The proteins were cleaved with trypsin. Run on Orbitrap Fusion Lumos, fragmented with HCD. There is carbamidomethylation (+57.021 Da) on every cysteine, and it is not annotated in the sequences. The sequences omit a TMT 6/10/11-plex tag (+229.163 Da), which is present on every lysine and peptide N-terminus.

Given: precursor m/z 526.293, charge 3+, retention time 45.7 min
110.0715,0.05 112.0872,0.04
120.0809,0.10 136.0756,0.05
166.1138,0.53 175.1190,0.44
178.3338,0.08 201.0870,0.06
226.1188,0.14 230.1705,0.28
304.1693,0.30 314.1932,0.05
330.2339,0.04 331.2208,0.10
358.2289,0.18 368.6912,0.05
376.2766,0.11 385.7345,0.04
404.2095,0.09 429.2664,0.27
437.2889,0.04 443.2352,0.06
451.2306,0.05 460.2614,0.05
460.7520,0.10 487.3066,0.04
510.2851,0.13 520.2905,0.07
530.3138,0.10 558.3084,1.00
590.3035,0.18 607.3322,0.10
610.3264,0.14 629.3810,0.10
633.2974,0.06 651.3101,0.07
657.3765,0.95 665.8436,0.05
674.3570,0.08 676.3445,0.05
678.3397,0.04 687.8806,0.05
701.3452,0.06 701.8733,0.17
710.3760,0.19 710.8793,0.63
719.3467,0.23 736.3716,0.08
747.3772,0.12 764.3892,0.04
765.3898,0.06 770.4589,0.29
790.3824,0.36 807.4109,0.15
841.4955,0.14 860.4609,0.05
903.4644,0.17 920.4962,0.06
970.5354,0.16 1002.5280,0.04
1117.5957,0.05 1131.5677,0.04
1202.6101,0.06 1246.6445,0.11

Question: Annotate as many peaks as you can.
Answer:
ion	m/z
y1	175.1190
y2	331.2208
y2^2	166.1138
y3	460.2614
y4	607.3322
y4^2	304.1693
y5	736.3716
y5^2	368.6912
y6	807.4109
y6^2	404.2095
y7	920.4962
y7^2	460.7520
y8^2	510.2851
y10^2	610.3264
b1	358.2289
b2	429.2664
b3	558.3084
b4	657.3765
b5	770.4589
b6	841.4955
b7	970.5354
b9	1246.6445
b10^2	701.8733
y2-NH3	314.1932
y3-NH3	443.2352
y4-NH3	590.3035
y5-NH3	719.3467
y6-NH3	790.3824
y7-NH3	903.4644
y8-NH3	1002.5280
y9-NH3	1131.5677
y10-NH3	1202.6101
a1	330.2339
a3	530.3138
a4	629.3810
parent-H2O^3	520.2905
AE internal	201.0870
imm R-NH3	112.0872
imm F	120.0809
cleaved tag	230.1705

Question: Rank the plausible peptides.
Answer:
* QAEVLAEFERR [near certain, 99%]

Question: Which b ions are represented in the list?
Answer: b1, b2, b3, b4, b5, b6, b7, b9 and b10.

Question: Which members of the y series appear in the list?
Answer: y1, y2, y3, y4, y5, y6, y7, y8 and y10.

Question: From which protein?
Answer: U4/U6 small nuclear ribonucleoprotein Prp4 (PRPF4, O43172), residues 83 to 93.

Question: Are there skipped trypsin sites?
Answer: Missed cleavage count: 1; located after R10.